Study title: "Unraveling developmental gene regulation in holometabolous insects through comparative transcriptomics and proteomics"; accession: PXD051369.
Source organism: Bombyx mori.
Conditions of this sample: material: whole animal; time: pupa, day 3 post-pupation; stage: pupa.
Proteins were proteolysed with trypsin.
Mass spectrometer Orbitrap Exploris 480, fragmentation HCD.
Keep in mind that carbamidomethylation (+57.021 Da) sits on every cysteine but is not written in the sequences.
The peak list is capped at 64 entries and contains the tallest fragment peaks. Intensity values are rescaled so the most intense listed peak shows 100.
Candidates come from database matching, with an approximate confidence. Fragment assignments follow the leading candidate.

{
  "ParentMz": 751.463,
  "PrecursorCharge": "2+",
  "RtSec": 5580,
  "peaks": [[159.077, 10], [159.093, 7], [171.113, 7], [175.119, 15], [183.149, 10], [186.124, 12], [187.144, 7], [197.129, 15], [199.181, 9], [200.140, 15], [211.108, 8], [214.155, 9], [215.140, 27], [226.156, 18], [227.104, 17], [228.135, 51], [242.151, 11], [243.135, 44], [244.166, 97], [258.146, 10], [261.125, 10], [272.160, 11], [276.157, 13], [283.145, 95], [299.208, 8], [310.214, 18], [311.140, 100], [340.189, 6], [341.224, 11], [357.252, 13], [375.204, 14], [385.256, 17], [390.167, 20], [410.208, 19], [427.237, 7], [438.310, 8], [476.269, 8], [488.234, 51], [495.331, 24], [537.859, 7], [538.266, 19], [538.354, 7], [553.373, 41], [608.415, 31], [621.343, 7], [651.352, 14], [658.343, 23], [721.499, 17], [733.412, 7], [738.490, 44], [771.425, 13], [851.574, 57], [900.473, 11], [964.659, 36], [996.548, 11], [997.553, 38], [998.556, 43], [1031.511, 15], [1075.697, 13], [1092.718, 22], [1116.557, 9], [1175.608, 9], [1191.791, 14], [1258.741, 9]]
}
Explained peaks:
mz,ion
244.166,y2+ +PK
357.252,y3+ +L
553.373,y5+ +PV
738.490,y7+ +GK
851.574,y8+ +L
964.659,y9+ +I
1092.718,y10+ +Q
1191.791,y11+ +V
311.140,b2+ +YF
410.208,b3+ +V
538.266,b4+ +Q
651.352,b5+ +I
226.156,y2-H2O+
438.310,y4-H2O+
1075.697,y10-NH3+
538.354,y10-NH3++
283.145,a2+
171.113,LG internal
186.124,GK internal
197.129,PV internal
200.140,VQ-CO internal
214.155,QI-CO internal
228.135,VQ internal
242.151,QI internal
299.208,LGK internal
310.214,PVL internal
375.204,FVQ internal
Matches: {"YFVQILGKPVLPK": 0.99}
PTMs: none
Chemical formula: C75H120N16O16
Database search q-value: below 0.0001
Source protein: Uncharacterized protein (A0A8R2HTL0)
Position in protein: 480-492
Protein's organism: Bombyx mori
Observed mass: 1500.911 Da
Order taken from the database: Y1-F2, G7-K8, P9-V10, P12-K13